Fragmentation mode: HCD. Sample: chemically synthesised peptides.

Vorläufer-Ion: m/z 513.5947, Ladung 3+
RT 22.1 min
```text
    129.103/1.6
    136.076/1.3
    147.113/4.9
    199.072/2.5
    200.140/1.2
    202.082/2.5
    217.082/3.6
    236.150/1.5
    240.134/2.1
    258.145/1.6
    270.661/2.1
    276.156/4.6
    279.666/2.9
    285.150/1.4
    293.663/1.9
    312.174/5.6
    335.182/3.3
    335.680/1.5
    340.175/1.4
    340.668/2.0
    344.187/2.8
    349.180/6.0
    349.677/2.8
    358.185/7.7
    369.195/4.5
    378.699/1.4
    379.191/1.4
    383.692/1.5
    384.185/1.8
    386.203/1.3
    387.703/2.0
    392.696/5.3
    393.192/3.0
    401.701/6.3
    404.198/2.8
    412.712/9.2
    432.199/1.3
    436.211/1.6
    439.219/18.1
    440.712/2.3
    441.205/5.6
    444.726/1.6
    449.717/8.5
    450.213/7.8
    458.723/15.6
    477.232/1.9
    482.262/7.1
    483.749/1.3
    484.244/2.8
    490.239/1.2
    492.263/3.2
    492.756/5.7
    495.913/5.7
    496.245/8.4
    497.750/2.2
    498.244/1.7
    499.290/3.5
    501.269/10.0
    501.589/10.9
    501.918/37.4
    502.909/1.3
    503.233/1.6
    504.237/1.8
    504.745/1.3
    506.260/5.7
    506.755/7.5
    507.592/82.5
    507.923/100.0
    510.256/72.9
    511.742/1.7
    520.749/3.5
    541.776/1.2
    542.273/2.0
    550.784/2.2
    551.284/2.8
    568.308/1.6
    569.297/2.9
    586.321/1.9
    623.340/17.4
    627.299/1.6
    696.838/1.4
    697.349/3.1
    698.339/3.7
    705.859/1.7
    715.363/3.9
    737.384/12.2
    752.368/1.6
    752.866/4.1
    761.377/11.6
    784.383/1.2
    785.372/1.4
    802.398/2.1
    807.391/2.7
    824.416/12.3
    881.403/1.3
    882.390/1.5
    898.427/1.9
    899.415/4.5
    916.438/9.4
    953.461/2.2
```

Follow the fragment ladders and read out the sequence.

The precursor appears at m/z 513.5947 with charge 3+; its neutral mass is 1537.762 Da.

y series, C-terminal end first, starting from the mass of water plus a proton (19.018):
y1 147.113: +128.095 = K
y2 276.156: +129.043 = E
y3 439.219: +163.063 = Y
y4 510.256: +71.037 = A
y5 623.340: +113.084 = L/I
y6 737.384: +114.044 = N
y7 824.416: +87.032 = S
y8 953.461: +129.045 = E
Final y -> MH+: 585.31 = an unresolved gap

b-ion ladder, read starting at the N-terminus, from a single proton (1.007):
b? 386.203: +385.196 = an unresolved gap
b? 499.290: +113.087 = L/I
b? 586.321: +87.031 = S
b? 715.363: +129.042 = E
b? 802.398: +87.035 = S
b? 916.438: +114.040 = N

That gives [gap 385.196]LSESNLAYEK; these steps do not settle the rest. I and L are not distinguished.

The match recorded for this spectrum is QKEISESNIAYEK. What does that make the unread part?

385.196 Da is QKE, whose residues add up to 385.196.
The whole peptide comes to 1537.762 Da, against 1537.762 measured.

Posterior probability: 99%
Fragment assignments:
129.103: y1-18
136.076: immonium Y
147.113: y1
199.072: int SE-18
202.082: int SN
217.082: int SE
240.134: b2-17
258.145: y2-18
276.156: y2
285.150: b5-17^2
293.663: b5^2
312.174: y5^2
349.180: b6-18^2
358.185: b6^2
369.195: y6^2
386.203: b3
392.696: b7-18^2
393.192: b7-17^2
401.701: b7^2
404.198: y7-17^2
412.712: y7^2
439.219: y3
449.717: b8-18^2
450.213: b8-17^2
458.723: b8^2
477.232: y8^2
482.262: b4-17
499.290: b4
506.260: b9-18^2
506.755: b9-17^2
507.592: prec-18^3
507.923: prec-17^3
510.256: y4
511.742: y9-18^2
520.749: y9^2
541.776: b10-18^2
542.273: b10-17^2
550.784: b10^2
551.284: b10^2 iso1
568.308: b5-18
569.297: b5-17
586.321: b5
623.340: y5
696.838: b12^2
697.349: b6-18
698.339: b6-17
705.859: y12^2
715.363: b6
737.384: y6
784.383: b7-18
785.372: b7-17
802.398: b7
807.391: y7-17
824.416: y7
898.427: b8-18
899.415: b8-17
916.438: b8
953.461: y8